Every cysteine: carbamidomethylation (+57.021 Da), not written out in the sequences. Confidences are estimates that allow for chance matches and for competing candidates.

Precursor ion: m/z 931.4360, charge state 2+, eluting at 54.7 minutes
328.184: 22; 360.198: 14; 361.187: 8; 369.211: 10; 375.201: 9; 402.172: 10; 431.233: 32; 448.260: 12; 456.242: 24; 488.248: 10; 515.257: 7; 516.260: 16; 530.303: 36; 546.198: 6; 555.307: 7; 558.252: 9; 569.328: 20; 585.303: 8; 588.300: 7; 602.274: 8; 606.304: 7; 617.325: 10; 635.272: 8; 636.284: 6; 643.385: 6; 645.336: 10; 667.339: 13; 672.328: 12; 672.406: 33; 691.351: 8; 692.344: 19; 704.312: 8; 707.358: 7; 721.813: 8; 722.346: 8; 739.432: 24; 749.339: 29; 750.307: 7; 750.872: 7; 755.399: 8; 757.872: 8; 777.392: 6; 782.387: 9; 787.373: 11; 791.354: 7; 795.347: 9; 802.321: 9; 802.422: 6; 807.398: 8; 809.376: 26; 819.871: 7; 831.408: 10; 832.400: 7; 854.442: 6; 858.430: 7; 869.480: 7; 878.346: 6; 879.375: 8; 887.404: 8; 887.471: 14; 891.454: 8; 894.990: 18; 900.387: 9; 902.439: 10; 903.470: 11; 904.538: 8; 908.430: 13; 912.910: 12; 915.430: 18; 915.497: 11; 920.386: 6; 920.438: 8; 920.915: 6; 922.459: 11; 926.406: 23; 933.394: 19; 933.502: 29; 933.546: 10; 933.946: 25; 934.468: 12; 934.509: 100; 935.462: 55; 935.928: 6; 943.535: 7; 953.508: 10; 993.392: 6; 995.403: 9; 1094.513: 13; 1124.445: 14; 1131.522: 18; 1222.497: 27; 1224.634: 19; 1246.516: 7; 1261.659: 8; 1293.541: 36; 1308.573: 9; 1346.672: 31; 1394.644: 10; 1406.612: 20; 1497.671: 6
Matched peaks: 879.375: y9; 1222.497: y12 +VED; 1293.541: y13 +A; 1406.612: y14 +I; 328.184: b3 +DLV; 456.242: b4 +Q; 569.328: b5 +I; 739.432: b7 +AV
Top candidate: DLVQIAVEDSVDSDDGGK
P(correct): 0.90
Modifications: none; Formula: C76H124N20O34; Precursor error: -0.8 ppm

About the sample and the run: The specimen is from Arabidopsis thaliana. Conditions of this sample: extract: IgG bead affinity purification, in-gel tryptic digest. Protein digestion was performed with trypsin. The experiment used maXis as its mass spectrometer.